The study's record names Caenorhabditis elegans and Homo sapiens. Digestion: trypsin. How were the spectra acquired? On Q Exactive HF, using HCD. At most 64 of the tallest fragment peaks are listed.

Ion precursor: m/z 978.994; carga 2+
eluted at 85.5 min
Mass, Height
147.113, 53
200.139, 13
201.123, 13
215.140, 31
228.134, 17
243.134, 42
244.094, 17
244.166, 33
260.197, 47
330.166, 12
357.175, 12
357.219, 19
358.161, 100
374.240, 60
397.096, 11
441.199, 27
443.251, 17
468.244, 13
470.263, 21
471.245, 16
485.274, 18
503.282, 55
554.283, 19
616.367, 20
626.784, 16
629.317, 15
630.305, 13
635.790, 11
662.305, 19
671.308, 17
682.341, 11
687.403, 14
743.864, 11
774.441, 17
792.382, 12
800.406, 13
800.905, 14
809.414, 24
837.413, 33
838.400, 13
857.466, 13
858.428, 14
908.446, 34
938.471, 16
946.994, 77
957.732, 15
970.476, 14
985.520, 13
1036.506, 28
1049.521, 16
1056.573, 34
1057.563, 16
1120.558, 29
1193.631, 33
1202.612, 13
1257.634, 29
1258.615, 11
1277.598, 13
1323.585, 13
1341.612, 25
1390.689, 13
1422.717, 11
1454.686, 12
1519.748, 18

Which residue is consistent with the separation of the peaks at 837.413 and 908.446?
The step is 71.033; alanine (A) has residue mass 71.037 and matches it.

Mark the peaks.
147.11,y1
260.20,y2
374.24,y3
503.28,y4
616.37,y5
687.40,y6
774.44,y7
1049.52,y9
1120.56,y10
1257.63,y11
629.32,y11^2
743.86,y13^2
800.41,y14^2
243.13,b2
358.16,b3
471.25,b4
837.41,b7
908.45,b8
1036.51,b9
635.79,b11^2
1341.61,b12
671.31,b12^2
1454.69,b13
485.27,y4-H2O
1056.57,y10-CH4SO
1193.63,y11-CH4SO
554.28,b5-H2O
682.34,b6-H2O
626.78,b11-H2O^2
662.31,b12-H2O^2
1390.69,b13-CH4SO
1519.75,b14-CH4SO
215.14,a2
330.17,a3
443.25,a4
809.41,a7
946.99,p-CH4SO^2
970.48,p-NH3^2
200.14,internal NL-CO
228.13,internal NL
244.09,internal EN
357.18,internal IEN
470.26,internal IENL
800.91,y14^2 13C

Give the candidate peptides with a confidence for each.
{"IEDLTQHAQM(ox)SAIENLK": "almost certain"}

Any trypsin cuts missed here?
The peptide contains none.

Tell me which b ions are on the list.
b2, b3, b4, b7, b8, b9, b11, b12 and b13.